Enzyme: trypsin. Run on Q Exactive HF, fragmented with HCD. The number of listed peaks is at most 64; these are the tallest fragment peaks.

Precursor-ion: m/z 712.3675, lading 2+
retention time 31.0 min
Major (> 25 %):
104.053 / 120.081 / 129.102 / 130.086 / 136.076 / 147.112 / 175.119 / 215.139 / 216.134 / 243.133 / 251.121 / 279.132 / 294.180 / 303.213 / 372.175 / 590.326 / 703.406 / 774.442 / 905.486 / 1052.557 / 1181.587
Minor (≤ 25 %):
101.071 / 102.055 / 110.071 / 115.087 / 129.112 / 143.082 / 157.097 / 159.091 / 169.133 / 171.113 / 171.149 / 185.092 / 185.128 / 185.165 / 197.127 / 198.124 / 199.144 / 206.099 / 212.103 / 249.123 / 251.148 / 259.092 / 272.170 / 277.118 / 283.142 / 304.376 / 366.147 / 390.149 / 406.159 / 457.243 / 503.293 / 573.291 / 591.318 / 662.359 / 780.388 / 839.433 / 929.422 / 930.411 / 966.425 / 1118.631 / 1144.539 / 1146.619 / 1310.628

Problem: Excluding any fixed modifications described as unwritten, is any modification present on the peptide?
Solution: Modifications to report: none.

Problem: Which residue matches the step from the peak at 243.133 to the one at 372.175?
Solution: The match is glutamate (E): gap 129.042, residue mass 129.043.

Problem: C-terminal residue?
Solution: Arginine, symbol R.

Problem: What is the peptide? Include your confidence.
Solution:
- IEEFMALSAEKR - 99%

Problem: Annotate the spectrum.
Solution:
m/z 102.055: E immonium
m/z 104.053: M immonium
m/z 120.081: F immonium
m/z 129.112: R immonium
m/z 175.119: y1
m/z 185.128: internal AL
m/z 215.139: a2
m/z 243.133: b2
m/z 249.123: internal EF-28
m/z 259.092: internal EE
m/z 277.118: internal EF
m/z 303.213: y2
m/z 372.175: b3
m/z 406.159: internal EEF
m/z 503.293: y4
m/z 573.291: y5-17
m/z 590.326: y5
m/z 703.406: y6
m/z 774.442: y7
m/z 905.486: y8
m/z 1052.557: y9
m/z 1181.587: y10
m/z 1310.628: y11

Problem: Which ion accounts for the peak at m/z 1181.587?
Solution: The ion at m/z 1181.587 is y10, corresponding to the last 10 residues (EFMALSAEKR), charge 1+.

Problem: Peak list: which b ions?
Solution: b2 and b3.

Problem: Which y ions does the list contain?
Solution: y1, y2, y4, y5, y6, y7, y8, y9, y10 and y11.